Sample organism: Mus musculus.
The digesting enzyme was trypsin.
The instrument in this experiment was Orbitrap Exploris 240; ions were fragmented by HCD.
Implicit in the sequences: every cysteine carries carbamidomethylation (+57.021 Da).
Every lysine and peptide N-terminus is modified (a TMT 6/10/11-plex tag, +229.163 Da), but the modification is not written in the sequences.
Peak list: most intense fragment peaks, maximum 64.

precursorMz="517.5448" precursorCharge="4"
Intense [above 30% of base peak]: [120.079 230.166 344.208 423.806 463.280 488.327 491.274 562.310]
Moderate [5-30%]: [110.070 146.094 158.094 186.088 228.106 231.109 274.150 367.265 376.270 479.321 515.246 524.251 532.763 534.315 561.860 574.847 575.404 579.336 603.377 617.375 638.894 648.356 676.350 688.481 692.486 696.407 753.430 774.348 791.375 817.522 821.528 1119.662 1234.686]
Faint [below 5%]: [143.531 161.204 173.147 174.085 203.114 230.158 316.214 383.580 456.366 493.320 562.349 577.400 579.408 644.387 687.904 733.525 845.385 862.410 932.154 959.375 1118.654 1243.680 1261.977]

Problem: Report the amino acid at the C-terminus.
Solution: That is lysine (K).

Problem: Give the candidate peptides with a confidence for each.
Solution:
  NFANDAT[Dehydrated]FEIKK (probable, 90%)

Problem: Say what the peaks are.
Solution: b2 (491.274), b1 (344.208), y4++ (488.327), F immonium (120.079), y3++ (423.806), b3 (562.310), whole tag (230.166), a2 (463.280), y1 (376.270), y2++ (367.265), y7++ (638.894), y5++ (561.860), b5 (791.375), b4 (676.350), b5-NH3 (774.348), y8++ (696.407), a3 (534.315), a4 (648.356), int. T[Dehydrated]F (231.109), y4-H2O++ (479.321), y9++ (753.430), y6++ (603.377), b6 (862.410), y2 (733.525), int. T[Dehydrated]F-CO (203.114), a1 (316.214), b6-NH3 (845.385)

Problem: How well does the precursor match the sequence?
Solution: The theoretical m/z is 517.5515, which gives an error of -13.0 ppm.